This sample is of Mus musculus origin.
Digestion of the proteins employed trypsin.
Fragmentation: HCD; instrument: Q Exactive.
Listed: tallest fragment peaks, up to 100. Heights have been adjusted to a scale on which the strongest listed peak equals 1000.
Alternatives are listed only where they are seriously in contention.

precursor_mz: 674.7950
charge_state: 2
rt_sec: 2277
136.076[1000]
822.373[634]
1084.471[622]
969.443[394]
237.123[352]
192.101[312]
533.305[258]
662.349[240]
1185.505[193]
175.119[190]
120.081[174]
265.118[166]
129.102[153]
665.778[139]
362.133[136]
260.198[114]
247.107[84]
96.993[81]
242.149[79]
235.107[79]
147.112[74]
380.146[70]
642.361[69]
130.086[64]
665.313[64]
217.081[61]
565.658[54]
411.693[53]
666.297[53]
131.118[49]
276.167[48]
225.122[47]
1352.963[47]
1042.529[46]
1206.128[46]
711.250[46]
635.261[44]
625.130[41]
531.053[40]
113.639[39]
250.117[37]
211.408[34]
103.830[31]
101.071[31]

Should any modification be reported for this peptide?
Yes, record carbamidomethylation on C5.

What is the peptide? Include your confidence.
YTDFC(cam)ESGLTR (almost certain)

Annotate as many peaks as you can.
imm(Y) (136.076); y7 (822.373); y9 (1084.471); y8 (969.443); a2 (237.123); y5 (533.305); y6 (662.349); y1 (175.119); imm(F) (120.081); b2 (265.118); b3-18 (362.133); b2-18 (247.107); b3 (380.146); internal TD (217.081); y7(2+) (411.693); y2 (276.167)

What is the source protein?
Corticotropin-releasing factor-binding protein (Crhbp, Q60571), residues 137 to 147.

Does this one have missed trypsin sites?
None.